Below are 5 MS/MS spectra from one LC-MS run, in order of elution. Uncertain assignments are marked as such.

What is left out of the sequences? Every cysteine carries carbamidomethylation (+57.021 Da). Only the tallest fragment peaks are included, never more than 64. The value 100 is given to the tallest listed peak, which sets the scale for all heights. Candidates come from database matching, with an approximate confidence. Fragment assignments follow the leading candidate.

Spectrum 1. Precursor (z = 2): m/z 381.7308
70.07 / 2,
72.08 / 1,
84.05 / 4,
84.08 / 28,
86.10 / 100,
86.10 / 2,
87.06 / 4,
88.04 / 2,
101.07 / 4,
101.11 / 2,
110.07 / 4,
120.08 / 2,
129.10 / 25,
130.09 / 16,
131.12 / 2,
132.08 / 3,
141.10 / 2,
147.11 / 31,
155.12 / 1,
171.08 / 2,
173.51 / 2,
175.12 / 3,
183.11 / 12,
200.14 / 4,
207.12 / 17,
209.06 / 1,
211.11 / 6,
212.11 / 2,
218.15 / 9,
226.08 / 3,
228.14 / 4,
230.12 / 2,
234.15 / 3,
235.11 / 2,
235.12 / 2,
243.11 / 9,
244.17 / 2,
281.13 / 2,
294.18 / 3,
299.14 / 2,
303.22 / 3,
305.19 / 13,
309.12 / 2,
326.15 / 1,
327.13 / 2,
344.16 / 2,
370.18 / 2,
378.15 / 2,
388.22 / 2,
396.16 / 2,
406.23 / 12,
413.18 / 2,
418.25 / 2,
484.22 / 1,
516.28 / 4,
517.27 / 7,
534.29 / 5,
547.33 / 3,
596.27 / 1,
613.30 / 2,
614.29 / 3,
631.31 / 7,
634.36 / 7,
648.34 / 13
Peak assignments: no assignments
First choice: no reliable match

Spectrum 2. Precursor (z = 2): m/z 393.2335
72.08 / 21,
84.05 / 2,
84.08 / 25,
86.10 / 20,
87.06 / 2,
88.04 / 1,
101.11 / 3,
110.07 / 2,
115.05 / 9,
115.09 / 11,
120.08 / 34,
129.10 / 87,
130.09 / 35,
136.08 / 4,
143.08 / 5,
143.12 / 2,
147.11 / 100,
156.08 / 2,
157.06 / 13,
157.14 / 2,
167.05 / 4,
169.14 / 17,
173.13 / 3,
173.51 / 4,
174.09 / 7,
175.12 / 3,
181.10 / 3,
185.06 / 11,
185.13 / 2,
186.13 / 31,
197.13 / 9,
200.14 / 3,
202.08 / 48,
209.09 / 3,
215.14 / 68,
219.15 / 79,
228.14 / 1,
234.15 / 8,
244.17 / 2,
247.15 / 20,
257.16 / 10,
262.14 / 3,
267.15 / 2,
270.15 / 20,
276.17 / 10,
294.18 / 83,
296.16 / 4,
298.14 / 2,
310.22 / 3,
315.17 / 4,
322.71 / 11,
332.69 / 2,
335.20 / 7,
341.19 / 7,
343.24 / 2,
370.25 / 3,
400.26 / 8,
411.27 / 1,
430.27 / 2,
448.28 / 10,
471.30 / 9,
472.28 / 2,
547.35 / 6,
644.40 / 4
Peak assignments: no assignments
First choice: unknown

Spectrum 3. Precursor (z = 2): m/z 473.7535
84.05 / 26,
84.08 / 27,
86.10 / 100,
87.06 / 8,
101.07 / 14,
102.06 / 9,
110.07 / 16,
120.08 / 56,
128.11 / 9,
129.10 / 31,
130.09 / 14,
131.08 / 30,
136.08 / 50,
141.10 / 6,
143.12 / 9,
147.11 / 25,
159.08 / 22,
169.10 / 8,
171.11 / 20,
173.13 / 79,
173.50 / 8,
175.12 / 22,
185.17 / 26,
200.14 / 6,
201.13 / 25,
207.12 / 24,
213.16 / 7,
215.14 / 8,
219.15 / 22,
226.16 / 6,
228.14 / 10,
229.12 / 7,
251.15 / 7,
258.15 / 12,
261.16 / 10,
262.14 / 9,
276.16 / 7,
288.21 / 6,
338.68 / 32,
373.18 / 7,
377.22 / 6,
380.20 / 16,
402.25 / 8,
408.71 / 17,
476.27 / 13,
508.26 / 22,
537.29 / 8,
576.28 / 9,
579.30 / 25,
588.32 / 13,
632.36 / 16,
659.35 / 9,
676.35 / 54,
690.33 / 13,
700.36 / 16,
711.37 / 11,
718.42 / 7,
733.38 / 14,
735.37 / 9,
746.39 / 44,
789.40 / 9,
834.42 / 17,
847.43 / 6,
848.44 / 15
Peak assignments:
  86.10 imm L/I
  87.06 imm N
  173.13 a(2)
  175.12 y(1)
  201.13 b(2)
  288.21 y(2)
  402.25 y(3)
  588.32 y(5)
  659.35 y(6)
  746.39 y(7)
First choice: SLSAADNIR, probability 80%

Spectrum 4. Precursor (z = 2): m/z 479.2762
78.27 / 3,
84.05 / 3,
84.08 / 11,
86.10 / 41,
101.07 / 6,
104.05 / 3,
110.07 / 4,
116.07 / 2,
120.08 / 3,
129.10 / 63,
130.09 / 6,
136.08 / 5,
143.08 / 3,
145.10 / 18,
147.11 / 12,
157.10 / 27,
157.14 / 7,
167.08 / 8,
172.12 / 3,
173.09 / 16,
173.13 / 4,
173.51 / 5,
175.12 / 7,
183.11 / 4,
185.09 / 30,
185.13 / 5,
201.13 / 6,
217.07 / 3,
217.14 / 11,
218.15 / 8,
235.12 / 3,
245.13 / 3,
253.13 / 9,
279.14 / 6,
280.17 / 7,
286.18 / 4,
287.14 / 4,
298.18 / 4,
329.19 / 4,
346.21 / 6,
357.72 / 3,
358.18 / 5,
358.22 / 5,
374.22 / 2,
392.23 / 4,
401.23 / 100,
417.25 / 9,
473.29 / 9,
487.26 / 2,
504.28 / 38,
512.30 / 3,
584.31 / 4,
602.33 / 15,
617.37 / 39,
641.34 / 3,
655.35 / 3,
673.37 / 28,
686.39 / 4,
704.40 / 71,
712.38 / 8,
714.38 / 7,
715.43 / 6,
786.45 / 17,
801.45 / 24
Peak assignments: no assignments
First choice: no confident match

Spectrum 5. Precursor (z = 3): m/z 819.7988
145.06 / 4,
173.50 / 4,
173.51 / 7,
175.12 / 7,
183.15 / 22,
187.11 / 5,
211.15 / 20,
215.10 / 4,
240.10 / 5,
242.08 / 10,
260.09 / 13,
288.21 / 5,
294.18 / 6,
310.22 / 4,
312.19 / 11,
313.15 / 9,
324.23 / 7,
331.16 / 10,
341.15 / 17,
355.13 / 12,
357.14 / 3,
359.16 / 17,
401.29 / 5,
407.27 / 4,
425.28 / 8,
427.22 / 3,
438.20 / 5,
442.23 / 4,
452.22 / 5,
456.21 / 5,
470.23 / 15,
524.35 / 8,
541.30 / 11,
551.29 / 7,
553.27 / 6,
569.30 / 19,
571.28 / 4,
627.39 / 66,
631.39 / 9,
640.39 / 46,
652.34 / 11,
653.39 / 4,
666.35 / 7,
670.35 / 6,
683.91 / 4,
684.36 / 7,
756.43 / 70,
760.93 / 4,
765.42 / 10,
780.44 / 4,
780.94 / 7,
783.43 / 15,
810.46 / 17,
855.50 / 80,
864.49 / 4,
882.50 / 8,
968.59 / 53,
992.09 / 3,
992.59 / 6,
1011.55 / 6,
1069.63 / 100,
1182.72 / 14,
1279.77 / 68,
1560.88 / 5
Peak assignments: no assignments
First choice: no confident match

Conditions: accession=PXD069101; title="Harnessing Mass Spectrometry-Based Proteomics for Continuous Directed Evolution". The sample was prepared from Saccharomyces cerevisiae. Conditions of this sample: method: nano C18 LC, Orbitrap Fusion DDA, label-free. Cleaved with trypsin. Ion dissociation was performed by HCD.